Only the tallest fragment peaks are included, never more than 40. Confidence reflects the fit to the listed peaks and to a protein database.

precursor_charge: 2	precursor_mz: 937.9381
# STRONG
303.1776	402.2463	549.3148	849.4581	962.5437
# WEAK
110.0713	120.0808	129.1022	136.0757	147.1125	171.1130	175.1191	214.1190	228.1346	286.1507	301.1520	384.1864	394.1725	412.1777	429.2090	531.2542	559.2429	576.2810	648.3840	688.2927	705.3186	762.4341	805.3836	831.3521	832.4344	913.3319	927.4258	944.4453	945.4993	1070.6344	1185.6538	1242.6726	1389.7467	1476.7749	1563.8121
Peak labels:
175.1191 y(1) +R
303.1776 y(2) +Q
402.2463 y(3) +V
549.3148 y(4) +F
648.3840 y(5) +V
849.4581 y(7) +SN
962.5437 y(8) +I
171.1130 b(2) +LG
228.1346 b(3) +G
429.2090 b(5) +SN
576.2810 b(6) +F
705.3186 b(7) +E
913.3319 b(9) +GC[+47.9847]
286.1507 y(2)-17
832.4344 y(7)-17
688.2927 b(7)-17
214.1190 internal NV
301.1520 internal SNV
120.0808 immonium F
ID: LGGSNFEGC[+47.9847]ISNVFVQR
Match probability: 90%
Alternative assignments: n/a
Chemical formula: C79H123N23O28S | Explained intensity: 71% | Bonds covered: 12 of 16 | Taxon: Homo sapiens | Precursor neutral mass: 1873.862 Da | Stretches of unproven order: L1-G2, S4-N5, G8-C9, S11-N12

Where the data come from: The material is from Homo sapiens. The enzyme used for digestion was trypsin. Spectra from Q Exactive HF.